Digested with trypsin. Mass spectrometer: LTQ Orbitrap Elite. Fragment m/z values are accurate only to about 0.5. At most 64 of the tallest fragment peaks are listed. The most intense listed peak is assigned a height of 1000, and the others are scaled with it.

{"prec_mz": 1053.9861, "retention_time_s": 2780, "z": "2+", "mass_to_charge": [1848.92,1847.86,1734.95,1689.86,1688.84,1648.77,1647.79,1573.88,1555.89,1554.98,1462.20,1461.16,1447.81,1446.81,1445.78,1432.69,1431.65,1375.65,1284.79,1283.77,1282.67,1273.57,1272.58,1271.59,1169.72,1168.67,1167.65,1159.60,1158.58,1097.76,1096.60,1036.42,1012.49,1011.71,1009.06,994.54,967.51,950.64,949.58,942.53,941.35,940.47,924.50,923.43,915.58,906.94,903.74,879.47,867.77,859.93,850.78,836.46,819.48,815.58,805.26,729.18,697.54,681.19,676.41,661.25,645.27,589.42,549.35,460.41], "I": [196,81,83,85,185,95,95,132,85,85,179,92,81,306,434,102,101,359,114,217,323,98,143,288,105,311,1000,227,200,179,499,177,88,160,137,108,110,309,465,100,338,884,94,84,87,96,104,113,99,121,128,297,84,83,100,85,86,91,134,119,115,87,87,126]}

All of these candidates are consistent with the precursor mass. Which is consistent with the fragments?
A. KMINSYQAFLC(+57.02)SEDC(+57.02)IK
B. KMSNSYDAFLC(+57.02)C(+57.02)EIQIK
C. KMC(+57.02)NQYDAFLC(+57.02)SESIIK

C

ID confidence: 99%
Identified fragments: y4 460.41, y5 589.42, y6 676.41, y7 836.46, y8 949.58, y9 1096.60, y10 1167.65, y11 1282.67, y12 1445.78, y13 1573.88, b7 940.47, b9 1158.58, b10 1271.59, b11 1431.65, b13 1647.79, y7-17 819.48, b5-17 645.27, b7-17 923.43, y15-18^2+ or b15-18^2+ 915.58, y15^2+ or b15^2+ 924.50, y15 or b15 1847.86, b7 M+1 941.35, y8 M+1 950.64, y9 M+1 1097.76, y10 M+1 1168.67, b10 M+1 1272.58, y11 M+1 1283.77, b11 M+1 1432.69, y12 M+1 1446.81, b13 M+1 1648.77